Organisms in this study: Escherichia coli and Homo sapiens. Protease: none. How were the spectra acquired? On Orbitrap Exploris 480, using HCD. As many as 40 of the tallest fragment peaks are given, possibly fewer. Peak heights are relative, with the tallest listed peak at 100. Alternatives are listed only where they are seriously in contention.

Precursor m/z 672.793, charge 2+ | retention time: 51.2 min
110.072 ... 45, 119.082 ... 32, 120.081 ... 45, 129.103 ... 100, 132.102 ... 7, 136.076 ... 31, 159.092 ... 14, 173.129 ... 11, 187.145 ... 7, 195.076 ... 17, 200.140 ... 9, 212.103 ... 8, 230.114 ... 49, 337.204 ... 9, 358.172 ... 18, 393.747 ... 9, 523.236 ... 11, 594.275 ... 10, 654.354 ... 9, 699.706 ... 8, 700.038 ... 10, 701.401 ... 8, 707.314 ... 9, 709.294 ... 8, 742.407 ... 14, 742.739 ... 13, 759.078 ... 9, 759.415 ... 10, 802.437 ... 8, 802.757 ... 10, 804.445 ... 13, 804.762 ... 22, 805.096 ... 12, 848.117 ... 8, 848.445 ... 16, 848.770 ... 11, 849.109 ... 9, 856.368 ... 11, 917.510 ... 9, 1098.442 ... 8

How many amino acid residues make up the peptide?
11 amino acid residues.

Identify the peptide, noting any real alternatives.
TQQMFDAKNMM
Confidence: almost certain
Runners-up: none

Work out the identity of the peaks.
b2 (230.114), imm F (120.081), b3 (358.172), y7 (856.368), y4 (523.236), y5 (594.275), b2-H2O (212.103), y6 (709.294), y9-NH3 (1098.442)

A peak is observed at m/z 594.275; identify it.
m/z 594.275 is assigned as y5, that is, the last 5 residues (AKNMM), charge 1+.

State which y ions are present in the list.
y4, y5, y6 and y7.

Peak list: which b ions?
b2 and b3.